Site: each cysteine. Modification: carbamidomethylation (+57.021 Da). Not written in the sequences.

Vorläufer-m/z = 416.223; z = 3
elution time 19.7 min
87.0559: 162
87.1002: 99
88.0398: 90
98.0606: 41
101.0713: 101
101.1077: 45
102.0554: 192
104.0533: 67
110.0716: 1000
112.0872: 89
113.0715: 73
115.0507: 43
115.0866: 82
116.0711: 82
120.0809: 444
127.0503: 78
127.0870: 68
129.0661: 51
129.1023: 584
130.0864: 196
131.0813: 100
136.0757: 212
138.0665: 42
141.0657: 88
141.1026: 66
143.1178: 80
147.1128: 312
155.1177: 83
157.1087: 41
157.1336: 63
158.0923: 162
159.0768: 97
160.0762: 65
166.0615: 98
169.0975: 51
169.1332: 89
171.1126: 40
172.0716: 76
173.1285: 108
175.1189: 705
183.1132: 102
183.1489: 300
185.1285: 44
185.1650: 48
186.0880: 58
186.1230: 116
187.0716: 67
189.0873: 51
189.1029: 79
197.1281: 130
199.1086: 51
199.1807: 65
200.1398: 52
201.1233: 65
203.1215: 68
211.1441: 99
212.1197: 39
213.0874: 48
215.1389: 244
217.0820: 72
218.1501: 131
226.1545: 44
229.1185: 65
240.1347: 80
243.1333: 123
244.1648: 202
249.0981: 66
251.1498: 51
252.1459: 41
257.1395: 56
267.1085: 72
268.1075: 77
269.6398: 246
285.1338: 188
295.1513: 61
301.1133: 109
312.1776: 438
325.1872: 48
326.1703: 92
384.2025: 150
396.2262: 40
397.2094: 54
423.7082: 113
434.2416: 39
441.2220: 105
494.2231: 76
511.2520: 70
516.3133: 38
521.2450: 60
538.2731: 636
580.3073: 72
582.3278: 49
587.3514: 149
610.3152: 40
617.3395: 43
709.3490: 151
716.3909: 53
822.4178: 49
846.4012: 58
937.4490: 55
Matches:
  VPLN(deam)ANVPEHR, probability 0.85
  VPLNAN(deam)VPEHR, probability 0.10
Modified residues: deamidation on N4; Calculated mass: 1245.6466 Da; Matched intensity: 38%; Bond coverage: 8 of 10
Marked peaks (best match):
mz,ion
87.06,Imm-N
102.06,Imm-E
110.07,Imm-H
112.09,Imm-R-17
157.11,y(1)-18
158.09,y(1)-17
169.13,a(2)
175.12,y(1)
197.13,b(2)
269.64,y(4)^2+
295.15,y(2)-17
301.11,int N(deam)AN
312.18,y(2)
326.17,int PLN(deam)
397.21,int PLN(deam)A
441.22,y(3)
511.25,int PLN(deam)AN
521.25,y(4)-17
538.27,y(4)
582.33,a(6)
610.32,b(6)
822.42,y(7)
937.45,y(8)

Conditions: Digest: trypsin. Fragmentation method: HCD.